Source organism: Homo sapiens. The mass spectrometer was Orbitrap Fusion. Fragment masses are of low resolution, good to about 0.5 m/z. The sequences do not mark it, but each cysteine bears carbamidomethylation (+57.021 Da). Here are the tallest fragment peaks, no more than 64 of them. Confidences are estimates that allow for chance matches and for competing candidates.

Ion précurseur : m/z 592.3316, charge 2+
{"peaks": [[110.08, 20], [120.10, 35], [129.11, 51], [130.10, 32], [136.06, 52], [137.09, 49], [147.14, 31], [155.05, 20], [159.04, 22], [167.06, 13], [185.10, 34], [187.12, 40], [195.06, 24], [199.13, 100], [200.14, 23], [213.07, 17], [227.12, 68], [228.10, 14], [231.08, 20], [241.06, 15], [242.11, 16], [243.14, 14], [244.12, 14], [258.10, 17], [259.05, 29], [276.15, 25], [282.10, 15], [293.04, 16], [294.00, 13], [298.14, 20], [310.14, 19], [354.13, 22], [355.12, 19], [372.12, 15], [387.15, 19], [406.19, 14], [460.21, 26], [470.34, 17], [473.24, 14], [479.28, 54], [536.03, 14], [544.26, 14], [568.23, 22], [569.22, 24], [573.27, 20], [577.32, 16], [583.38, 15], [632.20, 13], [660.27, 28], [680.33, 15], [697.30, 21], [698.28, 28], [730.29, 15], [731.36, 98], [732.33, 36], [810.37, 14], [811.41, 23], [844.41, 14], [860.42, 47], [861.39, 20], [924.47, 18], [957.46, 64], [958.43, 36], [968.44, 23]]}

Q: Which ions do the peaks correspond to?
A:
- y(1)-H2O, 167.06
- y(1), 185.10
- a(2), 199.13
- b(2), 227.12
- y(4), 460.21
- y(9) 2+, 479.28
- y(5), 573.27
- p-H2O 2+, 583.38
- y(6), 660.27
- y(7), 731.36
- y(7) isotope, 732.33
- b(8), 811.41
- y(8), 860.42
- y(8) isotope, 861.39
- y(9), 957.46
- y(9) isotope, 958.43

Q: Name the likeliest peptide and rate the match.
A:
#1 LIPEASISTSR[+10.0083]	very high

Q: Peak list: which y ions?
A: y1, y4, y5, y6, y7, y8 and y9.

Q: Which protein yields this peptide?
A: 5-taurinomethyluridine-[tRNA] synthase subunit MTO1, mitochondrial (MTO1, Q9Y2Z2), residues 556 to 566.

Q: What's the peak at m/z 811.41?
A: The ion at m/z 811.41 is b(8), corresponding to the first 8 residues (LIPEASIS), charge 1+.